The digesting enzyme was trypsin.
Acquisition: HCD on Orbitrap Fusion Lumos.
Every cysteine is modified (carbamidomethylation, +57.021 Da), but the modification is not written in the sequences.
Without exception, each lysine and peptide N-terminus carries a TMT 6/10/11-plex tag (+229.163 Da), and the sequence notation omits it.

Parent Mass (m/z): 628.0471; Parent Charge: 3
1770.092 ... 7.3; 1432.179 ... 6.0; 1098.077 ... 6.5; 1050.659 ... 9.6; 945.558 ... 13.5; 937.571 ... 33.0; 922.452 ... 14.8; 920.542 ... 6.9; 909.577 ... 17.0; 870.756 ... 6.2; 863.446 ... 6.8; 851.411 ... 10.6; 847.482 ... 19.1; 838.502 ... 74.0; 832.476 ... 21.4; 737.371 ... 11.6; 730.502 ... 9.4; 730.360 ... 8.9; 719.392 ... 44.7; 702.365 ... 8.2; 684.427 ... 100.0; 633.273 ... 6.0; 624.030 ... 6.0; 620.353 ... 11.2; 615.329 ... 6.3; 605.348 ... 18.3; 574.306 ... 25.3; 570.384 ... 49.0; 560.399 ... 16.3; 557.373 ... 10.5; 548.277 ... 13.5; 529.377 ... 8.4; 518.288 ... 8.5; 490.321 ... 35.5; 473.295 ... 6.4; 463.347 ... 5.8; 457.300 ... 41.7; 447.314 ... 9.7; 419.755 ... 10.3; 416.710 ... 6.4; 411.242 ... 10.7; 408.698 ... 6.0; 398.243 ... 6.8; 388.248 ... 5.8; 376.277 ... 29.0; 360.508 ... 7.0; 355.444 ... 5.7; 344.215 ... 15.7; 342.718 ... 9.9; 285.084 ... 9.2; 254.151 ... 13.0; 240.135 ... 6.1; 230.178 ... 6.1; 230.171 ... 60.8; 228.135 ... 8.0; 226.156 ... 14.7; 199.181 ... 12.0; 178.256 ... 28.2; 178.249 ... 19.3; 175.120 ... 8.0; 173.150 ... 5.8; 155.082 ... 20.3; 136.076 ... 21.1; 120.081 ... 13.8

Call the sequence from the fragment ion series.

The precursor sits at m/z 628.0471 with charge 3+, so the neutral mass is 1881.119 Da.

y ions in order from the C-terminus, measured from water plus a proton (19.018):
y1 376.277: +357.259 = K(+229.16)
y2 490.321: +114.044 = N
y3 605.348: +115.027 = D
y4 719.392: +114.044 = N
y5 832.476: +113.084 = L/I
y6 945.558: +113.082 = L/I
Gap between the last y ion and the whole peptide (MH+): 936.57 = a gap of unknown composition

Reading the b ions from the N-terminus, with a proton (1.007) as the start:
b1 344.215: +343.208 = N with the terminal +229.16
b2 457.300: +113.085 = L/I
b3 570.384: +113.084 = L/I
b4 684.427: +114.043 = N
b6 838.502: +154.075 = possibly G + P (order not shown)
b7 937.571: +99.069 = V
b8 1050.659: +113.088 = L/I

Combined: NLLN[gap 154.075]VLLNDNK. These steps give only the mass of each gap. L is written for L/I.

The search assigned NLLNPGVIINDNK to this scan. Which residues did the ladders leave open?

- PG: calculated 154.074, observed 154.075
Whole peptide: calculated 1881.109 Da, measured 1881.119.

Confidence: 99%
Assigned peaks: int PG (155.082) | int LN (228.135) | whole tag (230.171) | int PGV (254.151) | b(1) (344.215) | y(1) (376.277) | b(2) (457.300) | y(2)-NH3 (473.295) | y(2) (490.321) | b(3) (570.384) | y(3) (605.348) | b(4) (684.427) | y(4)-NH3 (702.365) | y(4) (719.392) | y(5) (832.476) | b(6) (838.502) | a(7) (909.577) | b(7)-NH3 (920.542) | b(7) (937.571) | y(6) (945.558) | b(8) (1050.659)